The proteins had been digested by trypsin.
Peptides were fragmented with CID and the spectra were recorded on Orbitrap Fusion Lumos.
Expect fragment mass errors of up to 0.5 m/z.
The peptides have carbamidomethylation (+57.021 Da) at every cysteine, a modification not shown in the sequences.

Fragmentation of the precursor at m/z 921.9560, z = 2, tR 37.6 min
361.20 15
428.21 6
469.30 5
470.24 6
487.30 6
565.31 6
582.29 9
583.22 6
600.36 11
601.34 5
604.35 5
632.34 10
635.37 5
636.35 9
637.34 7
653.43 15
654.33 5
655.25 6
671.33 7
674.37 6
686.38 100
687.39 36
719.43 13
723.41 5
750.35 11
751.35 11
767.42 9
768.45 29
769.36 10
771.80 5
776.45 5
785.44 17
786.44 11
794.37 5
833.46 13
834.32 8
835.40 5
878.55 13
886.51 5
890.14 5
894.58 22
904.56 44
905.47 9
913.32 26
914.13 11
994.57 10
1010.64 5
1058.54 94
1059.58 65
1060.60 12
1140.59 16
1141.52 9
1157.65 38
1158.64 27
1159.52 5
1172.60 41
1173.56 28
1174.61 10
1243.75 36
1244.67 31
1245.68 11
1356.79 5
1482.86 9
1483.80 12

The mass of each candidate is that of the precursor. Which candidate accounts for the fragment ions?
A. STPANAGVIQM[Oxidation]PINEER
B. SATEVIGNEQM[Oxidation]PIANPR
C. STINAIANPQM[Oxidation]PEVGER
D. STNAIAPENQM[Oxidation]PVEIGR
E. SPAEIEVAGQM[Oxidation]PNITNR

Result: C, STINAIANPQM[Oxidation]PEVGER. Totals of matched b and y ions: 4 for A, 2 for B, 16 for C, 6 for D and 2 for E.

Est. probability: 99%
Peak assignments: y_3 at 361.20, b_5-18 at 469.30, b_5-17 at 470.24, b_5 at 487.30, b_6-18 at 582.29, b_6 at 600.36, b_6 M+1 at 601.34, b_7-18 at 653.43, b_7 at 671.33, y_6 at 686.38, y_6 M+1 at 687.39, b_8-18 at 767.42, b_8-17 at 768.45, b_8-17 M+1 at 769.36, b_8 at 785.44, b_8 M+1 at 786.44, y_7 at 833.46, y_7 M+1 at 834.32, y_16^2 at 878.55, precursor-18^2 at 913.32, b_10 at 1010.64, y_9 at 1058.54, y_9 M+1 at 1059.58, b_11-17 at 1140.59, b_11-17 M+1 at 1141.52, b_11 at 1157.65, b_11 M+1 at 1158.64, y_10 at 1172.60, y_10 M+1 at 1173.56, y_11 at 1243.75, y_11 M+1 at 1244.67, y_12 at 1356.79, b_14 at 1482.86